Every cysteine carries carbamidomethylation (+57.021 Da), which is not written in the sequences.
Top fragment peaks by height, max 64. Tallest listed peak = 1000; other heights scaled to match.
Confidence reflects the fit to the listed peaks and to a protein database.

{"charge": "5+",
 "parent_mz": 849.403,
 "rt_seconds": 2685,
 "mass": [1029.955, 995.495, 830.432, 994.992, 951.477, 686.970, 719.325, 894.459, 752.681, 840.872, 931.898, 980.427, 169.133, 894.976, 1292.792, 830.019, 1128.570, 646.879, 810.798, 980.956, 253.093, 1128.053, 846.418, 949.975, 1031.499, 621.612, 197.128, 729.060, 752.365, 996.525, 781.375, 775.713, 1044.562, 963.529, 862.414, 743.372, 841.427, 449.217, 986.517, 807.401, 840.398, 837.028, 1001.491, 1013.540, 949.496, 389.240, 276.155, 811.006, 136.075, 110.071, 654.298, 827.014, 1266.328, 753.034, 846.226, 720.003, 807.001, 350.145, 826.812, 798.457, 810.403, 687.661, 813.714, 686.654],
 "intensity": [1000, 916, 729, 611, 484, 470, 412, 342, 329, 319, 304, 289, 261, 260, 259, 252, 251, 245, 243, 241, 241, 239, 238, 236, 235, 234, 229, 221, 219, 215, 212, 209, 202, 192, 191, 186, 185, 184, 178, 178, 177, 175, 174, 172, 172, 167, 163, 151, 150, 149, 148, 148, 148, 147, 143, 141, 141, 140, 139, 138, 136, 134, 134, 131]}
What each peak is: y2 (276.155); y3 (389.240); y10++ (646.879); y13++ (830.432); y14++ (894.459); y15++ (951.477); y16++ (994.992); b2 (197.128); b4 (449.217); b18++ (1029.955); b18+++ (686.970); b19+++ (719.325); b20+++ (752.365); b21+++ (781.375); a2 (169.133); int(PHD) (350.145); H immonium (110.071); Y immonium (136.075); y16++ isotope (995.495)
Peptide call: VPHDPVALEEHFRDDDEGPVSNQGYM[Oxidation]PYLNRFILEK, 90%
Chemical formula: C189H280N50O60S | Calculated mass: 4242.0117 Da | Source protein: Switch-associated protein 70 (SWAP70, Q9UH65) | Protein positions: 45-80 | Stretches of unproven order: V1-P2, H3-D4, P5-G18, G24-M26, P27-I33, E35-K36

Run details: Organism: Homo sapiens. Proteins were subjected to digestion with trypsin. The fragments were produced by HCD.